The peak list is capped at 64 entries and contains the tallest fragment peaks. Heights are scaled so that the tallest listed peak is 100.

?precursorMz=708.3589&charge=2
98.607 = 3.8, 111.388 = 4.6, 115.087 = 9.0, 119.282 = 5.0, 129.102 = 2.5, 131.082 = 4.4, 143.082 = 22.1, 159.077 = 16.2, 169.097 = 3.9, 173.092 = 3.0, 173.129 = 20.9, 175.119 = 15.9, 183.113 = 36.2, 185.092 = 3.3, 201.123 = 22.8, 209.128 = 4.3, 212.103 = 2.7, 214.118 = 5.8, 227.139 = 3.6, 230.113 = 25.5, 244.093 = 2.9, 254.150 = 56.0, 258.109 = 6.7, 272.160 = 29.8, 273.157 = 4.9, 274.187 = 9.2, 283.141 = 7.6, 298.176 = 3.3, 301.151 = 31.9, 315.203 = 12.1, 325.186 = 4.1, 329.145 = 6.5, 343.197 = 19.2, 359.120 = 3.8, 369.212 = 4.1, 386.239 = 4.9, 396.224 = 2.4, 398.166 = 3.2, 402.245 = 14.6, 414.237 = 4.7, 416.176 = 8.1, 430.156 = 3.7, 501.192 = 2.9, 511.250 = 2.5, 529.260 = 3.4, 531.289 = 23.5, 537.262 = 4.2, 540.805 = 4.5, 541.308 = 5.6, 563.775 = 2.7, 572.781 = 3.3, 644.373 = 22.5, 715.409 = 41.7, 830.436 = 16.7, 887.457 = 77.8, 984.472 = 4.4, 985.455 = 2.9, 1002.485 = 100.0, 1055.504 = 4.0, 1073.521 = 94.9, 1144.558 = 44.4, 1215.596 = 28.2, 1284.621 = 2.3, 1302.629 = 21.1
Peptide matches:
#1 ISAAADGDALEQVR (prob. 0.99)
Modifications: none
Formula: C58H98N18O23
Precursor error: -1.4 ppm
Explained intensity: 92%
Bond coverage: 13 of 13
Stretches of unproven order: none
Peaks accounted for:
internal AA-28 115.087
internal SA-28 131.082
internal AA 143.082
internal SA 159.077
a(2) 173.129
y(1) 175.119
b(2)-18 183.113
b(2) 201.123
internal SAA-18 212.103
internal AAA 214.118
internal SAA 230.113
internal ADG 244.093
b(3)-18 254.150
internal EQ 258.109
b(3) 272.160
y(2) 274.187
internal SAAA 301.151
a(4) 315.203
b(4)-18 325.186
internal AAAD 329.145
b(4) 343.197
internal ADGD 359.120
a(5) 386.239
b(5)-18 396.224
y(3) 402.245
b(5) 414.237
b(6)-18 511.250
b(6) 529.260
y(4) 531.289
y(10)^2 537.262
y(11)-18^2 563.775
y(11)^2 572.781
y(5) 644.373
y(6) 715.409
y(7) 830.436
y(8) 887.457
y(9)-18 984.472
y(9)-17 985.455
y(9) 1002.485
y(10)-18 1055.504
y(10) 1073.521
y(11) 1144.558
y(12) 1215.596
y(13)-18 1284.621
y(13) 1302.629

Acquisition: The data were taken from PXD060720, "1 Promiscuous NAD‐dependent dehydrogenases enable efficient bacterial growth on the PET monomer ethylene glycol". Sample from Paracoccus denitrificans SD1. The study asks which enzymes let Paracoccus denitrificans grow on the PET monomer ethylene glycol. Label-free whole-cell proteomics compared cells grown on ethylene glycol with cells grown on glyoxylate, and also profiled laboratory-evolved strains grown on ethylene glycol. The digesting enzyme was trypsin. Recorded with HCD fragmentation (instrument: Orbitrap Exploris 480).